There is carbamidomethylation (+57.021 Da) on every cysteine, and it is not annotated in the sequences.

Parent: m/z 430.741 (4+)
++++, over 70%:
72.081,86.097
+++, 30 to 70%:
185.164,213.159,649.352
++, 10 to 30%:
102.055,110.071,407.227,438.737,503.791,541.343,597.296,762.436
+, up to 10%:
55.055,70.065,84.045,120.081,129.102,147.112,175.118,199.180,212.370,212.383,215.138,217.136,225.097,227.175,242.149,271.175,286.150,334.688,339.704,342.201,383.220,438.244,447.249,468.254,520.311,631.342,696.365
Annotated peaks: 175.118 (y1 +R) | 541.343 (y5) | 271.175 (y5++) | 339.704 (y6++ +H) | 383.220 (y7++ +S) | 447.249 (y8++ +Q) | 503.791 (y9++ +I) | 438.244 (y8-H2O++) | 438.737 (y8-NH3++) | 468.254 (b4-H2O) | 597.296 (b5-H2O) | 696.365 (b6-H2O) | 102.055 (a1) | 185.164 (internal VI-CO) | 213.159 (internal VI) | 225.097 (internal SH) | 242.149 (internal IQ) | 286.150 (internal RE) | 342.201 (internal EVI) | 70.065 (immonium P) | 72.081 (immonium V) | 84.045 (immonium E-H2O) | 86.097 (immonium L/I) | 110.071 (immonium H)
Proposed sequence: ESIREVIQSHPGLVR
Estimated confidence: 0.90
Close rivals: none
PTMs: none | Calculated monoisotopic mass: 1718.9428 Da | Share of listed intensity explained: 78% | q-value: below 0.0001 | Protein match: NAD-specific glutamate dehydrogenase (CNAG_00879, J9VU39) | Precursor neutral mass: 1718.935 Da | Residues whose order the peaks leave open: E1-V6, P11-V14

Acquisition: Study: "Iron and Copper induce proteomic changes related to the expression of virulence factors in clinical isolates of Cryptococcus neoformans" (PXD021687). Organism: Cryptococcus neoformans VNI. Sample details: strain: clinical isolate 2807 (VNI); material: cytoplasmic protein extract of yeast cells; medium: minimal medium. The peptides result from digestion with trypsin. These spectra were measured on Q Exactive HF.